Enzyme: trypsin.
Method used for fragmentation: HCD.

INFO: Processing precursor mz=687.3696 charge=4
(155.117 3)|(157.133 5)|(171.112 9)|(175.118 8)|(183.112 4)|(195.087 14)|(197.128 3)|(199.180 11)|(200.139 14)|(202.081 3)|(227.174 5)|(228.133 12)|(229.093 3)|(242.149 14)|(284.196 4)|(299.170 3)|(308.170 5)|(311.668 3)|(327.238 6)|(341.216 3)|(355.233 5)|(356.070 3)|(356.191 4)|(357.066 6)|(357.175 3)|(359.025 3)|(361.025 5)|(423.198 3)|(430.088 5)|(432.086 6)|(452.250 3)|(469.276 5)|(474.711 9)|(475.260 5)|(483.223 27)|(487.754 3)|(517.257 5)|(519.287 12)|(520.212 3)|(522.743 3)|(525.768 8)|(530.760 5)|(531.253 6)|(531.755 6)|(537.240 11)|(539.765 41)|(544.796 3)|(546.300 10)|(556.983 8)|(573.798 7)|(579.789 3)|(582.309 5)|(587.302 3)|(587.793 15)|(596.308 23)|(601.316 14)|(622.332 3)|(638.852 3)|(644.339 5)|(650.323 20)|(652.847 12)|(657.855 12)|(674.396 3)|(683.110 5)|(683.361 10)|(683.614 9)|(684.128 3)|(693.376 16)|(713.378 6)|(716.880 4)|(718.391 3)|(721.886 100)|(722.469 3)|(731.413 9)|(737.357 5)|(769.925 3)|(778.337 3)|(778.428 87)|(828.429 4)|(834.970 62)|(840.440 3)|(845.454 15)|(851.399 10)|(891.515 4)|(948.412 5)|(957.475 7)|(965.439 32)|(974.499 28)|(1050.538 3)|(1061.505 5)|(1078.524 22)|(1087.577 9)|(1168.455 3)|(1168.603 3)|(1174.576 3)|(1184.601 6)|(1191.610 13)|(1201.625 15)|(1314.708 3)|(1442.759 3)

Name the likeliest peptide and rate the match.
GHLDNISNNLLIGAINIENGKANSVR (very strong, 99%)

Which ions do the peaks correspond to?
175.118 [y(1)] | 475.260 [y(4)] | 546.300 [y(5)] | 674.396 [y(6)] | 731.413 [y(7)] | 845.454 [y(8)] | 974.499 [y(9)] | 487.754 [y(9) 2+] | 1087.577 [y(10)] | 1201.625 [y(11)] | 601.316 [y(11) 2+] | 1314.708 [y(12)] | 657.855 [y(12) 2+] | 693.376 [y(13) 2+] | 1442.759 [y(14)] | 721.886 [y(14) 2+] | 778.428 [y(15) 2+] | 519.287 [y(15) 3+] | 834.970 [y(16) 2+] | 556.983 [y(16) 3+] | 891.515 [y(17) 2+] | 638.852 [y(24) 4+] | 195.087 [b(2)] | 308.170 [b(3)] | 423.198 [b(4)] | 537.240 [b(5)] | 650.323 [b(6)] | 737.357 [b(7)] | 851.399 [b(8)] | 965.439 [b(9)] | 483.223 [b(9) 2+] | 1078.524 [b(10)] | 539.765 [b(10) 2+] | 1191.610 [b(11)] | 596.308 [b(11) 2+] | 652.847 [b(12) 2+] | 716.880 [b(14) 2+] | 828.429 [y(8)-NH3] | 957.475 [y(9)-NH3] | 1184.601 [y(11)-NH3] | 713.378 [y(14)-NH3 2+] | 520.212 [b(5)-NH3] | 948.412 [b(9)-NH3] | 474.711 [b(9)-NH3 2+] | 1061.505 [b(10)-NH3] | 530.760 [b(10)-H2O 2+] | 531.253 [b(10)-NH3 2+] | 1174.576 [b(11)-NH3] | 587.302 [b(11)-H2O 2+] | 587.793 [b(11)-NH3 2+] | 644.339 [b(12)-NH3 2+] | 622.332 [a(6)] | 683.110 [p-NH3 4+] | 171.112 [int. IG] | 199.180 [int. LL-CO] | 200.139 [int. KA] | 202.081 [int. SN] | 227.174 [int. LL] | 228.133 [int. NI] | 229.093 [int. NN] | 242.149 [int. IGA] | 284.196 [int. LIG] | 299.170 [int. AIN] | 341.216 [int. NLL] | 355.233 [int. LIGA] | 356.191 [int. GAIN] | 357.175 [int. NIE] | 531.755 [b(10)-NH3 2+ isotope] | 683.361 [p-NH3 4+ isotope] | 683.614 [p-NH3 4+ 2nd isotope]